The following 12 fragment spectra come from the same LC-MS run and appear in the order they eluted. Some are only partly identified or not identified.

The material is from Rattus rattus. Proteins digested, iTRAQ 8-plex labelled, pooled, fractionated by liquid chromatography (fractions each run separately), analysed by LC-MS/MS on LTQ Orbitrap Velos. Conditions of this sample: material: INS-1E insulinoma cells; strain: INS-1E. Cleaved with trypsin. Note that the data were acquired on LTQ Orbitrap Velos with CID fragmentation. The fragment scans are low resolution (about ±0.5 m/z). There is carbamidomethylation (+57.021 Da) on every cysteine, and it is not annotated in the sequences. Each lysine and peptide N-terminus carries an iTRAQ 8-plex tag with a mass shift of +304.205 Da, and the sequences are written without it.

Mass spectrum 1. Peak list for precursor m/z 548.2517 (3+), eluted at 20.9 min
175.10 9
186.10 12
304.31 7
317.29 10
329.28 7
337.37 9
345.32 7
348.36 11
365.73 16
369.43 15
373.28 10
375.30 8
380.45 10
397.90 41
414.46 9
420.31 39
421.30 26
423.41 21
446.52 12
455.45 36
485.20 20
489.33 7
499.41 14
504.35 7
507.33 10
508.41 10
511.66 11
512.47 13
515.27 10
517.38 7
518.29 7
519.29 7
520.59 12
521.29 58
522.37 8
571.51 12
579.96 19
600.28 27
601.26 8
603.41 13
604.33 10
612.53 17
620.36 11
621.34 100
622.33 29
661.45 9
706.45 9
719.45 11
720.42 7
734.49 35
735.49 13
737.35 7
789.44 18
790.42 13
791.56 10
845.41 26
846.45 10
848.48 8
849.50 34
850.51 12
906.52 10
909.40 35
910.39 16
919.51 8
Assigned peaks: 175.10 (y1), 485.20 (y3), 600.28 (y4), 737.35 (y5), 369.43 (y5^2+), 397.90 (y6^2+), 909.40 (y7), 455.45 (y7^2+), 612.53 (y10^2+), 420.31 (b1), 507.33 (b2), 621.34 (b3), 734.49 (b4), 849.50 (b5), 906.52 (b6), 579.96 (b8^2+), 661.45 (b9^2+), 489.33 (b2-H2O), 706.45 (a4), 603.41 (y10-H2O^2+ or b3-H2O), 601.26 (y4 13C), 622.33 (b3 13C), 735.49 (b4 13C), 850.51 (b5 13C), 910.39 (y7 13C)
Match: DSNIN(deam)GHDYM(ox)R
Probability correct: 98%
Could also be: n/a
Calculated mass: 1641.7360 Da
Matched intensity: 54%

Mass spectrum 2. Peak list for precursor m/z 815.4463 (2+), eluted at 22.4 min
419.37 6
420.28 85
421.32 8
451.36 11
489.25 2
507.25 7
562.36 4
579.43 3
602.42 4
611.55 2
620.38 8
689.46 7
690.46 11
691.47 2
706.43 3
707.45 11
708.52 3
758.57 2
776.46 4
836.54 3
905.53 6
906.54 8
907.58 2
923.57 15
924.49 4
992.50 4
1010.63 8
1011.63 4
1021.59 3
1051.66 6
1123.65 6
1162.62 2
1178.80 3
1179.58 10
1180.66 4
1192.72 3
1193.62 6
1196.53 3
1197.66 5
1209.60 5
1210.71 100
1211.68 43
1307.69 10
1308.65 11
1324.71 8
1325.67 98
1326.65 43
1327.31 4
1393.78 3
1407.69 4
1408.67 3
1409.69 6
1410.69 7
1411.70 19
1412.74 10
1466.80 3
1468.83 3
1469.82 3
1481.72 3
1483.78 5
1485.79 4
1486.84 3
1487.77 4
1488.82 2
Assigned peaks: 451.36 (y1), 579.43 (y2), 836.54 (y4), 923.57 (y5), 1010.63 (y6), 1123.65 (y7), 1210.71 (y8), 420.28 (b1), 507.25 (b2), 620.38 (b3), 1051.66 (b7), 1179.58 (b8), 992.50 (y6-H2O), 1192.72 (y8-H2O), 1193.62 (y8-NH3), 489.25 (b2-H2O), 602.42 (b3-H2O), 776.46 (b5-H2O), 1162.62 (b8-NH3), 690.46 (y3-NH3 or b4-NH3), 707.45 (y3 or b4), 906.54 (y5-NH3 or b6-NH3), 421.32 (b1 13C), 924.49 (y5 13C), 1011.63 (y6 13C), 1180.66 (b8 13C), 1211.68 (y8 13C)
Match: N(deam)SLSSEQQK
Probability correct: 99%
Could also be: n/a
Calculated mass: 1628.8831 Da
Matched intensity: 55%

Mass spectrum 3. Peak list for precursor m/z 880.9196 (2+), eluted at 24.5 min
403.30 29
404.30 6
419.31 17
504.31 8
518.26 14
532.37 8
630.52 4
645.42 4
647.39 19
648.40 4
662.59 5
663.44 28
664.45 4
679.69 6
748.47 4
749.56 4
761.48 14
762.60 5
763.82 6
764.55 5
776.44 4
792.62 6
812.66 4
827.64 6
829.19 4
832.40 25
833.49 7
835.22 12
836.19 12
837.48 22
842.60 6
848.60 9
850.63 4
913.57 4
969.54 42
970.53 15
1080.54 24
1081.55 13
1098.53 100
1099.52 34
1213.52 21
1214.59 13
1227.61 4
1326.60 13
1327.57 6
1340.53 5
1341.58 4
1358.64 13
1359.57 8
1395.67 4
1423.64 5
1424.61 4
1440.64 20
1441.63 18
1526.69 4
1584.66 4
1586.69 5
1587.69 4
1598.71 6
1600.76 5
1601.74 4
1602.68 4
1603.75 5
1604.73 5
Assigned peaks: none
Match: unassigned

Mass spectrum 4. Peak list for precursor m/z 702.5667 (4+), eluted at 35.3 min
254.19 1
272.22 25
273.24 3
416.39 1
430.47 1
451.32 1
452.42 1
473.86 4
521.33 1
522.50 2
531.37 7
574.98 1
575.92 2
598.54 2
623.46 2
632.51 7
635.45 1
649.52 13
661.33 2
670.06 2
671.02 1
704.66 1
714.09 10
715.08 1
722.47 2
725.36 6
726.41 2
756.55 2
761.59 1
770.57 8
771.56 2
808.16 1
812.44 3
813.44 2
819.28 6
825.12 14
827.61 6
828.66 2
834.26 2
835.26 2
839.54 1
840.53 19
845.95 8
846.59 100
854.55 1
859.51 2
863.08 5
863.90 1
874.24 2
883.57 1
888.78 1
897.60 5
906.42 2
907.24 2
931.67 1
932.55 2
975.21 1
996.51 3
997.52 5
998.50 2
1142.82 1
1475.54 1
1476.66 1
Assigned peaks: 272.22 (y2), 996.51 (y8), 874.24 (y15^2+), 473.86 (b6^2+), 531.37 (b7^2+), 632.51 (b9^2+), 714.09 (b10^2+), 770.57 (b11^2+), 827.61 (b12^2+), 863.08 (b13^2+), 906.42 (b14^2+), 897.60 (b14-H2O^2+), 840.53 (b20-NH3^3+ or b20-H2O^3+)
Match: SENSHSN(deam)SDYINASPIM(ox)DHDPR
Probability correct: 55%
Could also be: SENSHSN(deam)SDYINASP(ox)IMDHDPR (30%); SENSHSN(deam)SDYINASPIMDH(ox)DPR (10%)
Positional isomers that this scan does not fully resolve.

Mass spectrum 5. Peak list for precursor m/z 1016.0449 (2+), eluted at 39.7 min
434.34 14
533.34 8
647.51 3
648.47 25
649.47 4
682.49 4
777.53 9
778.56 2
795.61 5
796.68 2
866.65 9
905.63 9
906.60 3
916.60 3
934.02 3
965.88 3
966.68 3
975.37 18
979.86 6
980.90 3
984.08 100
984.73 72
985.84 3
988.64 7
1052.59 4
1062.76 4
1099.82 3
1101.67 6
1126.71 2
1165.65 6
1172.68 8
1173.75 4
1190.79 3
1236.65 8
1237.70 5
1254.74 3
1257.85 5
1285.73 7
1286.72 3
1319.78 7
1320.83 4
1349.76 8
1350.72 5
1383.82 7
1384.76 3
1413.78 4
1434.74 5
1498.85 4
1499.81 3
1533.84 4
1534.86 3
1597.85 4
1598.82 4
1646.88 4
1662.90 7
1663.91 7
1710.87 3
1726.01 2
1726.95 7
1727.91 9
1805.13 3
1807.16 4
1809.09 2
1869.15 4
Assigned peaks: 1126.71 (y7), 1254.74 (y8), 1383.82 (y9), 1498.85 (y10), 1597.85 (y11), 434.34 (b1), 533.34 (b2), 648.47 (b3), 777.53 (b4), 905.63 (b5), 778.56 (b4 13C), 906.60 (b5 13C), 1384.76 (y9 13C), 1499.81 (y10 13C), 1598.82 (y11 13C)
Match: EVDEQM(diox)LAIQSK
Probability correct: 40%
Could also be: n/a

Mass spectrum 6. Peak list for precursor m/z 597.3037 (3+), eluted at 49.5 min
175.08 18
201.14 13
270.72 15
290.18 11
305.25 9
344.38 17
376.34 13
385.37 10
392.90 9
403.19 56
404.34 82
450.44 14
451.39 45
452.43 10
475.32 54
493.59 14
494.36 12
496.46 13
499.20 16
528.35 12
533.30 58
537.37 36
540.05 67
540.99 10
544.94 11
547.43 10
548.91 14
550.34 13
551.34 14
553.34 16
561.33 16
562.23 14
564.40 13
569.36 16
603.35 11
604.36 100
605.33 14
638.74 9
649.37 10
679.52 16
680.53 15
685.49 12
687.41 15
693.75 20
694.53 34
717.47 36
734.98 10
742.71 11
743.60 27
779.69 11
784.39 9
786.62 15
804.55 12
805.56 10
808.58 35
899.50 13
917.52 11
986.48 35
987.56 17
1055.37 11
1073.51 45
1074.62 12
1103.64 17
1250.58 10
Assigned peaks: 175.08 (y1), 290.18 (y2), 403.19 (y3), 270.72 (y4^2+), 687.41 (y5), 344.38 (y5^2+), 784.39 (y6), 392.90 (y6^2+), 899.50 (y7), 450.44 (y7^2+), 986.48 (y8), 493.59 (y8^2+), 1073.51 (y9), 537.37 (y9^2+), 693.75 (y12^2+), 404.34 (b1), 475.32 (b2), 604.36 (b3), 717.47 (b4), 804.55 (b5), 1103.64 (b8), 1250.58 (b9), 694.53 (b10^2+), 808.58 (b12^2+), 528.35 (y9-H2O^2+), 376.34 (a1), 685.49 (b10-H2O^2+ or y12-NH3^2+), 605.33 (b3 13C), 987.56 (y8 13C), 1074.62 (y9 13C)
Match: VAELSSDD(-h2o)FHLDR
Probability correct: 65%
Could also be: VAELSSD(-h2o)DFHLDR (15%); VAELSS(-h2o)DDFHLDR (10%)
Positional isomers that this scan does not fully resolve.

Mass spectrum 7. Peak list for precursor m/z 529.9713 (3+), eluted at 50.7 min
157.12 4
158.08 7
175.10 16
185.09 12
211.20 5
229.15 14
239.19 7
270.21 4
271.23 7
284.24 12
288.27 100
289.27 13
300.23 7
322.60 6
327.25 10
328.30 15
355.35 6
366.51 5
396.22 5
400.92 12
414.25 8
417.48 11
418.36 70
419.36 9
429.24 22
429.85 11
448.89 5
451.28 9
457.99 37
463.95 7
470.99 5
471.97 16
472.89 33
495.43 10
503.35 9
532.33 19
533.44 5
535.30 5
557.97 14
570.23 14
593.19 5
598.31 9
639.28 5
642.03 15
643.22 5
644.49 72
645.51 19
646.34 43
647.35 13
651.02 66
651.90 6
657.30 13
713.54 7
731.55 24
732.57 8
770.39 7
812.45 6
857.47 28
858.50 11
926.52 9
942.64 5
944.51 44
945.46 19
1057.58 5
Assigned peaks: 175.10 (y1), 288.27 (y2), 646.34 (y6), 400.92 (y8^2+), 857.47 (y9), 429.24 (y9^2+), 944.51 (y10), 472.89 (y10^2+), 418.36 (b1), 644.49 (b3), 731.55 (b4), 942.64 (b7), 471.97 (b7^2+), 557.97 (b9^2+), 651.02 (b11^2+), 157.12 (y1-H2O), 158.08 (y1-NH3), 270.21 (y2-H2O), 271.23 (y2-NH3), 926.52 (y10-H2O), 713.54 (b4-H2O), 642.03 (b11-H2O^2+), 503.35 (a2), 419.36 (b1 13C), 645.51 (b3 13C), 647.35 (y6 13C), 732.57 (b4 13C), 858.50 (y9 13C), 945.46 (y10 13C)
Match: LLLSGT(-h2o)ADGADLR
Probability correct: 85%
Could also be: n/a
Calculated mass: 1586.8935 Da
Matched intensity: 69%

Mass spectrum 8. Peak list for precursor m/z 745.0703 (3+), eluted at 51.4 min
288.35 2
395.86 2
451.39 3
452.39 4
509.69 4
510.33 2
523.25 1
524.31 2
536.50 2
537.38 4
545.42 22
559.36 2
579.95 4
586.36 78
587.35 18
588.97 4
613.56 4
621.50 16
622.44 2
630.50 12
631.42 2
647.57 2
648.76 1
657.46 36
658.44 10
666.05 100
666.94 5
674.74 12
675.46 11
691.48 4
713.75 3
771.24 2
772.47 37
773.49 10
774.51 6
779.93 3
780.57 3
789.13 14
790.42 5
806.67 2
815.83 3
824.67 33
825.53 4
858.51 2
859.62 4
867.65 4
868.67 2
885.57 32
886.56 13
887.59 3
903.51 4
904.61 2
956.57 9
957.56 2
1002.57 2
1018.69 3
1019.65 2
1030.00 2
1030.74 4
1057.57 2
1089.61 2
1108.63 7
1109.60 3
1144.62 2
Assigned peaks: 586.36 (y5), 657.46 (y6), 772.47 (y7), 885.57 (y8), 956.57 (y9), 1057.57 (y10), 1144.62 (y11), 666.05 (y13^2+), 691.48 (b4), 790.42 (b5), 903.51 (b6), 1018.69 (b7), 1089.61 (b8), 545.42 (b8^2+), 588.97 (b9^2+), 674.74 (b11^2+), 789.13 (b13^2+), 824.67 (b14^2+), 579.95 (b9-H2O^2+), 630.50 (b10-H2O^2+), 779.93 (b13-H2O^2+), 451.39 (a2), 587.35 (y5 13C), 658.44 (y6 13C), 773.49 (y7 13C), 886.56 (y8 13C), 904.61 (b6 13C), 957.56 (y9 13C), 1019.65 (b7 13C)
Match: SSP(ox)VVIDASTAIDAPSNLR
Probability correct: 60%
Could also be: n/a

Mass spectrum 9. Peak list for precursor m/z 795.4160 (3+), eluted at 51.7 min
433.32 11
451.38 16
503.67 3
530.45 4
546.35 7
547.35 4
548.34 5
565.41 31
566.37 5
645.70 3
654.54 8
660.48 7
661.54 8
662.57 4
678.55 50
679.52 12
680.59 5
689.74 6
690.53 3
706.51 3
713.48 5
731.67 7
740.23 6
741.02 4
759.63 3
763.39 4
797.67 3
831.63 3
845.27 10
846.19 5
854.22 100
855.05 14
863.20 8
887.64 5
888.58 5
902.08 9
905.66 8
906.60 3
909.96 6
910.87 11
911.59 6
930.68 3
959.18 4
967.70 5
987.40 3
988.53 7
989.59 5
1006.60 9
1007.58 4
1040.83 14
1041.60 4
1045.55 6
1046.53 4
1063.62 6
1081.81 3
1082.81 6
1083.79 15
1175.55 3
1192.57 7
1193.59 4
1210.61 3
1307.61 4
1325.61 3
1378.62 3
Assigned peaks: 451.38 (y1), 565.41 (y2), 678.55 (y3), 905.66 (y5), 661.54 (y9^2+), 433.32 (b1), 546.35 (b2), 706.51 (b3), 1006.60 (b6), 1063.62 (b7), 1210.61 (b8), 1325.61 (b9), 854.22 (b13^2+), 548.34 (y2-NH3), 660.48 (y3-H2O), 887.64 (y5-H2O), 1045.55 (b7-H2O), 1192.57 (b8-H2O), 1307.61 (b9-H2O), 654.54 (b9-H2O^2+), 845.27 (b13-H2O^2+), 910.87 (b14^2+ or y14-H2O^2+), 566.37 (y2 13C), 679.52 (y3 13C), 906.60 (y5 13C), 1007.58 (b6 13C)
Match: QLCDNAGFDAT(-h2o)NILNK
Probability correct: 55%
Could also be: QLCD(-h2o)NAGFDATNILNK (25%); QLCDNAGFD(-h2o)ATNILNK (5%)
Positional isomers that this scan does not fully resolve.

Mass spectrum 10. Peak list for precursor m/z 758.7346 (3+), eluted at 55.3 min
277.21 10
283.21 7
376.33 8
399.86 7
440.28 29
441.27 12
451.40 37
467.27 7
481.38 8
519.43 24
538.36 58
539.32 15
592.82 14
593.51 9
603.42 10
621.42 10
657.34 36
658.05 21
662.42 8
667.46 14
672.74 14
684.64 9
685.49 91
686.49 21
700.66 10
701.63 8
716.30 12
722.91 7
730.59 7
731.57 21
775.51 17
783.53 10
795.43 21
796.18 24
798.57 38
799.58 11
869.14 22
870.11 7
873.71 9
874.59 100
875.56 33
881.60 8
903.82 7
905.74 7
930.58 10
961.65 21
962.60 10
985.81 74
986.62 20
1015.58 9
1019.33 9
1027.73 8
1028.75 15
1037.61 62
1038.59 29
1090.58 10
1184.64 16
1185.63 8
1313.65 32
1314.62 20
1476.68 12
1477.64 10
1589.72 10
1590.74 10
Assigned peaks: 451.40 (y1), 538.36 (y2), 685.49 (y3), 798.57 (y4), 399.86 (y4^2+), 961.65 (y5), 481.38 (y5^2+), 1090.58 (y6), 376.33 (b1), 662.42 (b4), 775.51 (b5), 874.59 (b6), 1037.61 (b7), 519.43 (b7^2+), 1184.64 (b8), 592.82 (b8^2+), 1313.65 (b9), 657.34 (b9^2+), 1476.68 (b10), 795.43 (b11^2+), 869.14 (b12^2+), 667.46 (y3-H2O), 539.32 (y2 13C), 686.49 (y3 13C), 799.58 (y4 13C), 875.56 (b6 13C), 962.60 (y5 13C), 1038.59 (b7 13C), 1185.63 (b8 13C), 1314.62 (b9 13C), 1477.64 (b10 13C)
Match: AN(deam)GNLVYFEYIM(ox)SK
Probability correct: 75%
Could also be: ANGN(deam)LVYFEYIM(ox)SK (20%)
Positional isomers that this scan does not fully resolve.

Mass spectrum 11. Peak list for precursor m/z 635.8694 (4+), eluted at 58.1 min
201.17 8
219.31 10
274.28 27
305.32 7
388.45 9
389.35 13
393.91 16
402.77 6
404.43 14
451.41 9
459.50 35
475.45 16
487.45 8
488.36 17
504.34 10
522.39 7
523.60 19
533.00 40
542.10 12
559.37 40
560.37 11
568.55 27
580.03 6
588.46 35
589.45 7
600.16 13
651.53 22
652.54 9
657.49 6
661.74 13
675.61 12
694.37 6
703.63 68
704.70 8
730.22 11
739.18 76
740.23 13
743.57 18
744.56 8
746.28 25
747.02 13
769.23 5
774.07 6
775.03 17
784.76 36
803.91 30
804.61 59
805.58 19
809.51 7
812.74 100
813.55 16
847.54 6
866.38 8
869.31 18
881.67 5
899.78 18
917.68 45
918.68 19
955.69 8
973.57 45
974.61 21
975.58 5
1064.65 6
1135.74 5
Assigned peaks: 274.28 (y2), 389.35 (y3), 488.36 (y4), 559.37 (y5), 743.57 (y7), 973.57 (y9), 487.45 (y9^2+), 703.63 (y10^2+), 739.18 (y11^2+), 812.74 (y12^2+), 542.10 (y12^3+), 869.31 (y13^2+), 404.43 (b1), 475.45 (b2), 588.46 (b3), 675.61 (b4), 804.61 (b5), 917.68 (b6), 459.50 (b6^2+), 1064.65 (b7), 533.00 (b7^2+), 1135.74 (b8), 568.55 (b8^2+), 784.76 (b9^2+), 899.78 (b11^2+), 694.37 (y10-H2O^2+), 730.22 (y11-H2O^2+), 657.49 (b4-H2O), 560.37 (y5 13C), 589.45 (b3 13C), 744.56 (y7 13C), 805.58 (b5 13C), 918.68 (b6 13C), 974.61 (y9 13C)
Match: VAISELFAKN(deam)DLAAVDVR
Probability correct: 90%
Could also be: n/a
Calculated mass: 2539.4471 Da
Matched intensity: 73%

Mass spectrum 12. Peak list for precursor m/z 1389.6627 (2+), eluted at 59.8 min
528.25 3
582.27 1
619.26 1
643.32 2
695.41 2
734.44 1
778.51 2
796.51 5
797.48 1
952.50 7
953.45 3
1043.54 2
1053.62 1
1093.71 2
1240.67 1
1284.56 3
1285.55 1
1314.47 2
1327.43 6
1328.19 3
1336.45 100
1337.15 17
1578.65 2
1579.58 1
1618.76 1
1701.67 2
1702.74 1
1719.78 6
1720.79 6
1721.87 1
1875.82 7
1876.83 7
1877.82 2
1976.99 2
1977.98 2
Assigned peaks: 619.26 (y5), 734.44 (y6), 695.41 (b3), 796.51 (b4), 1240.67 (b8), 1618.76 (b11), 1719.78 (b12), 778.51 (b4-H2O), 952.50 (a6), 797.48 (b4 13C), 1720.79 (b12 13C)
Match: YNLTPSIFFCATP(ox)PDDGNLCR
Probability correct: 20%
Could also be: YNLTPSIFFCATPP(ox)DDGNLCR (20%)
Positional isomers that this scan does not fully resolve.